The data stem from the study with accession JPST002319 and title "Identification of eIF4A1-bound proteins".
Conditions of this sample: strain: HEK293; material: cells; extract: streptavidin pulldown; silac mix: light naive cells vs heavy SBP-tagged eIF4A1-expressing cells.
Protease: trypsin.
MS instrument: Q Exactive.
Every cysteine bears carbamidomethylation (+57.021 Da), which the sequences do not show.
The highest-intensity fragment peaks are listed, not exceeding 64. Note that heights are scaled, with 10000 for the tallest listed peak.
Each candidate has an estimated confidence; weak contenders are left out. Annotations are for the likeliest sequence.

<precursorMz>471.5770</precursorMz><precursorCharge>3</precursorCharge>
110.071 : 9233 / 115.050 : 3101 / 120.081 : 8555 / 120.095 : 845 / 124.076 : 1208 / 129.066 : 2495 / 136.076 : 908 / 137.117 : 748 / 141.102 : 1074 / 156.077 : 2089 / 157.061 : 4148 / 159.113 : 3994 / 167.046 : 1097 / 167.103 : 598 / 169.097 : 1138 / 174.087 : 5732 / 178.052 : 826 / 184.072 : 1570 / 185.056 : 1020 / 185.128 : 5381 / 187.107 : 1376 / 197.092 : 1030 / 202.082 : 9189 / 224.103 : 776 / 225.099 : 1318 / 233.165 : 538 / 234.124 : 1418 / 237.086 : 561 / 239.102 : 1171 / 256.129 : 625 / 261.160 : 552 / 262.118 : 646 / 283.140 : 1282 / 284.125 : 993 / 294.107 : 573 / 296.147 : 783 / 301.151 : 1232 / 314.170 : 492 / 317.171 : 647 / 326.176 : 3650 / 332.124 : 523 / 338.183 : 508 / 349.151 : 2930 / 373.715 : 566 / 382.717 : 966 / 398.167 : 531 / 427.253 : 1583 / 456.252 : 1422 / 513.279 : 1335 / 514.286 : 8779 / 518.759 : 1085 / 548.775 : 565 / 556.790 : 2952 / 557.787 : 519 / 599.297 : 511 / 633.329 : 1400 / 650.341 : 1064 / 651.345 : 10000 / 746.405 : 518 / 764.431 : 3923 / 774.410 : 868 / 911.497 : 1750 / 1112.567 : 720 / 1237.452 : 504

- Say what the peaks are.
  y5	651.345
Imm-H	110.071
b2	202.082
y4	514.286
Imm-F	120.081
a2	174.087
y1	185.128
internal SV-CO	159.113
y6	764.431
y5^2+	326.176
y9^2+	556.790
internal SNF	349.151
y7	911.497
y3	427.253
b2-H2O	184.072
y7^2+	456.252
internal NF-CO	234.124
y5-H2O	633.329
internal SV	187.107
y8^2+	513.279
internal HS	225.099
b3-H2O	283.140
b3	301.151
internal SV-H2O	169.097
b2-NH3	185.056
b3-NH3	284.125
y6^2+	382.717
y9	1112.567
y5-H2O^2+	317.171
internal NF	262.118
y6-H2O^2+	373.715
internal FL	261.160
internal FL-CO	233.165
internal LHS	338.183
y2	314.170

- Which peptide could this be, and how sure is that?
  NSVSNFLHSLER(+10.01) - 0.99

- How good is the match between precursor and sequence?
  Computed m/z 471.5767, giving +0.6 ppm error.

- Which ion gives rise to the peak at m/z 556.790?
  The ion y9^2+ gives the peak at m/z 556.790; it corresponds to the last 9 residues (SNFLHSLER), charge 2+.

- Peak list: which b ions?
  b2 and b3.

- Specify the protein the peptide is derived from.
  Acetyl-CoA carboxylase 1 (ACACA, Q13085), residues 646 to 657.